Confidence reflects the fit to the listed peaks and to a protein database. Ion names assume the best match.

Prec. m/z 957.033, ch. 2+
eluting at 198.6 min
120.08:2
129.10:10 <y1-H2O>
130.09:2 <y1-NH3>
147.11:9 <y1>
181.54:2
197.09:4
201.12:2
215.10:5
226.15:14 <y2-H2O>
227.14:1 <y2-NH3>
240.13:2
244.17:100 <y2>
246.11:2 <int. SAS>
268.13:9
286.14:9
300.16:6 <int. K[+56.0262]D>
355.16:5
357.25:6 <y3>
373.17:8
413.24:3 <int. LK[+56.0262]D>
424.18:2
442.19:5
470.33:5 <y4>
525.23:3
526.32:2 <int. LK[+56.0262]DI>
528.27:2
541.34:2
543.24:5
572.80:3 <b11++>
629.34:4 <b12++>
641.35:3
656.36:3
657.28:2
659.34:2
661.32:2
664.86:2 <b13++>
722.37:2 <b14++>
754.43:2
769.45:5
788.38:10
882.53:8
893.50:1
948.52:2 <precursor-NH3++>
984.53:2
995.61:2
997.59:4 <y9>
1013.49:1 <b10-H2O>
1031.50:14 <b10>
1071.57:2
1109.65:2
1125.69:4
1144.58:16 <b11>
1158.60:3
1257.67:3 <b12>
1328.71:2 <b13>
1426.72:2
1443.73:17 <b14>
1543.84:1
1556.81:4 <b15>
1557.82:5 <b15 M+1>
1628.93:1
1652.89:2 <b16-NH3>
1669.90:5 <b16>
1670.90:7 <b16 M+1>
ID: ASASSTNLK[+56.0262]DILADLIPK (confidence 0.90)
Monoisotopic mass: 1912.0517 Da
Protein match: Citrate synthase, mitochondrial (CS, O75390)
Residues: 26-43
Taxon: Homo sapiens
Precursor neutral mass: 1912.051 Da

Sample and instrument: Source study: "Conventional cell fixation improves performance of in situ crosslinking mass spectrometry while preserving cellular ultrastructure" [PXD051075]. Species in the dataset: Escherichia coli and Homo sapiens. The sample: strain: A549; material: cells; treatment: no fixation; dose: 1 mM labeling reagent; time: 30 min labeling; medium: Ham's F-12K with 10% FBS. Digested with trypsin. Measured on Orbitrap Eclipse (HCD).